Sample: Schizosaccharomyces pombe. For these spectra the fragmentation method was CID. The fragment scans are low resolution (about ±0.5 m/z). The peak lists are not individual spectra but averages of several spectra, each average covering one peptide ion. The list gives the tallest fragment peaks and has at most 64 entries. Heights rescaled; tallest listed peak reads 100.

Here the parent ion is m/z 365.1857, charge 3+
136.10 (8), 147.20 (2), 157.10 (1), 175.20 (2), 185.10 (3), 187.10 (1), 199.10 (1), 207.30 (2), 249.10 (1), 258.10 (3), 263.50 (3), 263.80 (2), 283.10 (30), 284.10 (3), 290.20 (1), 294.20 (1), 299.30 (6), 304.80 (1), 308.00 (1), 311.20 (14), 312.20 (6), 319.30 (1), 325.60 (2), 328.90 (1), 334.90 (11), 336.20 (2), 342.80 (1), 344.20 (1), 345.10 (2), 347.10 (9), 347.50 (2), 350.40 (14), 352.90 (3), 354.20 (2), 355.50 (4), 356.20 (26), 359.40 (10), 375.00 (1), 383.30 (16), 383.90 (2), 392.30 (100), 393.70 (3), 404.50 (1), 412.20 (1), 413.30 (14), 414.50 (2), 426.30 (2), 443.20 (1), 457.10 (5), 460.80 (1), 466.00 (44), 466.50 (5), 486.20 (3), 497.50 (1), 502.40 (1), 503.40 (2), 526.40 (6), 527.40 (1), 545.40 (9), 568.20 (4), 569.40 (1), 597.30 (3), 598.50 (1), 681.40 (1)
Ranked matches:
1) YFDAALTHR | very high
Theoretical neutral mass: 1092.5352 Da
Bond coverage: 6 of 8
Protein's organism: Schizosaccharomyces pombe
Explained peaks: 413.30 [y3+]; 207.30 [y3++]; 526.40 [y4+]; 597.30 [y5+]; 299.30 [y5++]; 334.90 [y6++]; 392.30 [y7++]; 466.00 [y8++]; 311.20 [b2+]; 426.30 [b3+]; 568.20 [b5+]; 283.10 [a2+]; 359.40 [prec-H2O+++]; 527.40 [y4+ M+1]